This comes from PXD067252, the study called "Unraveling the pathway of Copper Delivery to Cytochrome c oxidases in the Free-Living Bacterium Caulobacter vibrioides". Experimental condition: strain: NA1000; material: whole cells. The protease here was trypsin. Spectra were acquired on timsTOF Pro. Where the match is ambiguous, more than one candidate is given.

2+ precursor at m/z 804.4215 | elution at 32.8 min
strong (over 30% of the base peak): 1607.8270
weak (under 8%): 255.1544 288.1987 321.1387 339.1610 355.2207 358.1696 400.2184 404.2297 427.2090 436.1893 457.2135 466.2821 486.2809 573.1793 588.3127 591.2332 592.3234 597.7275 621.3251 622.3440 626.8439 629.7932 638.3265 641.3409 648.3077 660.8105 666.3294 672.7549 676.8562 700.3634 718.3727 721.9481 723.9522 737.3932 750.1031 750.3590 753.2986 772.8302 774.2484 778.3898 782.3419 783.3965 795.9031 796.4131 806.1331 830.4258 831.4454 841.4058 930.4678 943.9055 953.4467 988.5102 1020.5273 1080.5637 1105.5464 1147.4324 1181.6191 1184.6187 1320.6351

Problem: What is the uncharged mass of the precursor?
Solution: 1606.828 Da, the result of (m/z minus 1.00728) times 2.

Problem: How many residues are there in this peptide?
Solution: The peptide is 15 residues long.

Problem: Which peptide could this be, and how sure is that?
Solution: HAFATHLLEGGADLR, 0.99

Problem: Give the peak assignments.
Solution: [(288.1987, "y2"), (588.3127, "y6"), (830.4258, "y8"), (1080.5637, "y10"), (1181.6191, "y11"), (626.8439, "y12++"), (700.3634, "y13++"), (427.2090, "b4"), (778.3898, "b7"), (1020.5273, "b9"), (1320.6351, "b13"), (660.8105, "b13++"), (795.9031, "prec-NH3++")]

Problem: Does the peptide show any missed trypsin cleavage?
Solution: None were missed.

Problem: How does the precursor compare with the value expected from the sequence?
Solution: Calculated m/z: 804.4181; error: +4.3 ppm.

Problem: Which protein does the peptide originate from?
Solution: Tyrosine recombinase XerD (xerD, Q9A437), residues 251 to 265.

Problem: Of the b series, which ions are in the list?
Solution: b4, b7, b9 and b13.